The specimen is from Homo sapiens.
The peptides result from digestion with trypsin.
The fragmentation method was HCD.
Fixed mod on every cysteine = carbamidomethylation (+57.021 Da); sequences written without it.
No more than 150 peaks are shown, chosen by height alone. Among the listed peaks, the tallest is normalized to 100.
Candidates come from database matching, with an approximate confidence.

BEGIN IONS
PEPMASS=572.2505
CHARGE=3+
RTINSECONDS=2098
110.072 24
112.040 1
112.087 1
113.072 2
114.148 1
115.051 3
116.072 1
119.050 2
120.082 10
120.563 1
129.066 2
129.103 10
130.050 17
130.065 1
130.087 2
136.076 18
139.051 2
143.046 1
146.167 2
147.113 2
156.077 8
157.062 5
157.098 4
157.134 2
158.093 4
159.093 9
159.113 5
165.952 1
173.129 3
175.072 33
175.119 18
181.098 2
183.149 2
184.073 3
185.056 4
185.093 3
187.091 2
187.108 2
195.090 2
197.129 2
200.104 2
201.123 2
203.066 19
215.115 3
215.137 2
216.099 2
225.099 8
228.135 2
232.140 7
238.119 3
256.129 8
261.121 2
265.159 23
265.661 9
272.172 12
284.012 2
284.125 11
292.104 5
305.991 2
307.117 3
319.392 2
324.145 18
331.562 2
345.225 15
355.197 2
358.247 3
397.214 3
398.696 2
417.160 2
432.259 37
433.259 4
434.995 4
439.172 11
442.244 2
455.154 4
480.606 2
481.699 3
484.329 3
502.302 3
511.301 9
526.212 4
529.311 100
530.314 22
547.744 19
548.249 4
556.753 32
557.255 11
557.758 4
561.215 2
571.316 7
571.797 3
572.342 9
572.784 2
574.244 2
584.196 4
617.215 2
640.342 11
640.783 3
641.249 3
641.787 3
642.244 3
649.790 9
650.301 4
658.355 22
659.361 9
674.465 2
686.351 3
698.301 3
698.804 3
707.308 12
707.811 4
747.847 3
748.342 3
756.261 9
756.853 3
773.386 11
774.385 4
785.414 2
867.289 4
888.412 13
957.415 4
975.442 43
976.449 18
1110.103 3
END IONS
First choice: DSVDWHSDDEPSLGR (99%)
Modifications: none | Formula: C71H103N21O29 | Calculated monoisotopic mass: 1713.7231 Da | Mass error: +3.9 ppm | Matched intensity: 72% | Protein match: Alpha-ketoglutarate-dependent dioxygenase alkB homolog 3 (ALKBH3, Q96Q83) | Position in protein: 186-200 | Stretches of unproven order: D1-S2
Ion assignments: 529.31 [y(5)], 975.44 [y(9)], 432.26 [y(4)], 175.07 [a(2)], 556.75 [y(10) 2+], 110.07 [H immonium], 265.16 [y(5) 2+], 658.36 [y(6)], 530.31 [y(5) isotope], 203.07 [b(2)], 547.74 [y(10)-H2O 2+], 324.15 [internal WH], 976.45 [y(9) isotope], 175.12 [y(1)], 345.23 [y(3)], 888.41 [y(8)], 707.31 [y(12) 2+], 773.39 [y(7)], 284.13 [b(3)-H2O], 640.34 [y(6)-H2O], 557.26 [y(10) 2+ isotope], 439.17 [internal DWH], 649.79 [y(11) 2+], 511.30 [y(5)-H2O], 659.36 [y(6) isotope], 265.66 [y(5) 2+ isotope], 159.09 [W immonium], 225.10 [internal HS], 232.14 [y(2)], 159.11 [internal SV-CO], 557.76 [y(10) 2+ 2nd isotope], 548.25 [y(10)-H2O 2+ isotope], 433.26 [y(4) isotope], 707.81 [y(12) 2+ isotope], 158.09 [y(1)-NH3], 455.15 [internal HSDD], 157.10 [internal PS-CO], 774.39 [y(7) isotope], 185.06 [b(2)-H2O], 185.09 [internal PS], 698.30 [y(12)-H2O 2+], 640.78 [y(11)-H2O 2+], 747.85 [y(13)-H2O 2+], 642.24 [b(11) 2+], 173.13 [internal SL-CO], 748.34 [y(13)-H2O 2+ isotope], 698.80 [y(12)-H2O 2+ isotope], 215.12 [y(2)-NH3], 201.12 [internal SL], 355.20 [internal PSLG], 187.11 [internal SV], 417.16 [b(4)], 112.09 [R-NH3 immonium]